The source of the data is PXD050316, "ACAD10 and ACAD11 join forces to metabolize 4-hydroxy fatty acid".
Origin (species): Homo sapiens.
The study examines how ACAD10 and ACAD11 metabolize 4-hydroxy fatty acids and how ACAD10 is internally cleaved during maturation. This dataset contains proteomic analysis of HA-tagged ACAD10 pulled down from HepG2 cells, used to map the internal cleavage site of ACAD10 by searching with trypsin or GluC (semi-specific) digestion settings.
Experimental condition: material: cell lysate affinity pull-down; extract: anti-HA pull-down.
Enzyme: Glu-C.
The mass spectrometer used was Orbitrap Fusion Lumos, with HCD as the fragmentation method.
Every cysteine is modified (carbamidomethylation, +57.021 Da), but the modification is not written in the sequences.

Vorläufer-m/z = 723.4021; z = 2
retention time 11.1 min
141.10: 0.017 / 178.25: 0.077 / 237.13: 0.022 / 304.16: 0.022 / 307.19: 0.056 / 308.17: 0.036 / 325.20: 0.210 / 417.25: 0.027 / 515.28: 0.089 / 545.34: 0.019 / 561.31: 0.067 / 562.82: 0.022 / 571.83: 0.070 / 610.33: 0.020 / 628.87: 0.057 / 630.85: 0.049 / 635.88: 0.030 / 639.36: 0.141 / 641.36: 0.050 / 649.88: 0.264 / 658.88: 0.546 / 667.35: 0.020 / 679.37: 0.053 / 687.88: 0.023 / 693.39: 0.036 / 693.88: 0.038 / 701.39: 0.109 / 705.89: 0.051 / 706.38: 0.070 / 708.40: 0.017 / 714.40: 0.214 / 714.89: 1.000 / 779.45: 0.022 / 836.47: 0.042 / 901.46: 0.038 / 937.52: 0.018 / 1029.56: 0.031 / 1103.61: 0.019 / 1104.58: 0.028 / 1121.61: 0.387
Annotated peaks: 141.10 = a2, 304.16 = y2, 307.19 = b3-H2O, 308.17 = b3-NH3, 325.20 = b3, 417.25 = y3, 515.28 = b10^2, 545.34 = y4, 561.31 = y10^2, 562.82 = b11-H2O^2, 571.83 = b11^2, 610.33 = b6, 630.85 = y11-NH3^2, 639.36 = y11^2, 641.36 = b12-NH3^2, 649.88 = b12^2, 667.35 = b7, 679.37 = y12-NH3^2, 687.88 = y12^2, 714.40 = precursor-H2O^2, 714.89 = precursor-NH3^2, 779.45 = y6, 836.47 = y7, 901.46 = b9, 937.52 = y8, 1029.56 = b10, 1103.61 = y10-H2O, 1104.58 = y10-NH3, 1121.61 = y10
Peptide call: APRPSTGPHKLRE
Match probability: 99%
Runners-up: none found
Elemental formula: C62H104N22O18 | Calculated monoisotopic mass: 1444.7899 Da | Share of listed intensity explained: 74% | Backbone bonds with an ion: 10 of 12 | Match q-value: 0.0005 | Peptide ends: one end was not made by the enzyme | Order not fixed by the main ion series: P4-S5, P8-H9